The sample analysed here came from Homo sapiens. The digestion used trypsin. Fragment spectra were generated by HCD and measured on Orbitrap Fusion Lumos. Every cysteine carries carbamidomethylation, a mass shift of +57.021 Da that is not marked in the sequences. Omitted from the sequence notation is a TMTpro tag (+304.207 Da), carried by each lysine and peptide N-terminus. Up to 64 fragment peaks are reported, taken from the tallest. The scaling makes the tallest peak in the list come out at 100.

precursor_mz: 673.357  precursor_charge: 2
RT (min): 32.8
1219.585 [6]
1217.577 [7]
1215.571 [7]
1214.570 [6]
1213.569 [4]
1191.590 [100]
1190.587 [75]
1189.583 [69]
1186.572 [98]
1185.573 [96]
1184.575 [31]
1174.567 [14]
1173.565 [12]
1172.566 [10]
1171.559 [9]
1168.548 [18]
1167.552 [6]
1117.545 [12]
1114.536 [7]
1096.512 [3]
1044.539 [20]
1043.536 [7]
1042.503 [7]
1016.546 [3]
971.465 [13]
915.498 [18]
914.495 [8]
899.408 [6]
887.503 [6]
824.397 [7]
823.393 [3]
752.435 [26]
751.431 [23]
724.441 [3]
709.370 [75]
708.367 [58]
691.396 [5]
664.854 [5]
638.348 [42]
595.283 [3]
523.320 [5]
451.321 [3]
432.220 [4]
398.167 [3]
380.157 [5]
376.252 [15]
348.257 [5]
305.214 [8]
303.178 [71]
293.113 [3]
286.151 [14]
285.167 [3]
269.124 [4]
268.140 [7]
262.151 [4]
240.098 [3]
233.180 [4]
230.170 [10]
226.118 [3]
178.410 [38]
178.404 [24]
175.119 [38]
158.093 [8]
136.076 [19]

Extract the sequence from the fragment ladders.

Neutral precursor mass: 1344.699 Da, from m/z 673.357 at charge 2+.

In the y series, reading runs from the C-terminus and begins at water plus a proton (19.018):
y1 175.119: +156.101 = R
y2 303.178: +128.059 = Q
y3 432.220: +129.042 = E
y4 595.283: +163.063 = Y
y5 708.367: +113.084 = L/I
y6 823.393: +115.026 = D
Subtracting the last y ion from MH+: 522.31 = possibly A + F, after taking off the terminal +304.21 (order not shown)

Starting from a proton (1.007), the b series reads from the N-terminus:
b1 376.252: +375.245 = A with the terminal +304.21
b2 523.320: +147.068 = F
b3 638.348: +115.028 = D
b4 751.431: +113.083 = L/I
b5 914.495: +163.064 = Y
b6 1043.536: +129.041 = E
MH+ minus water minus the last b ion: 284.16 = possibly Q + R (order not shown)

Match: AFDLYEQR, calculated mass 1344.700 Da. These steps cannot tell L from I.

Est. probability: 0.99
Fragment assignments: imm(Y) at 136.076, y1-NH3 at 158.093, y1 at 175.119, y2-H2O at 285.167, y2-NH3 at 286.151, y2 at 303.178, whole tag at 305.214, a1 at 348.257, b1 at 376.252, y3 at 432.220, b2 at 523.320, y4 at 595.283, b3 at 638.348, y5 at 708.367, b4 at 751.431, y6 at 823.393, b5 at 914.495, b6 at 1043.536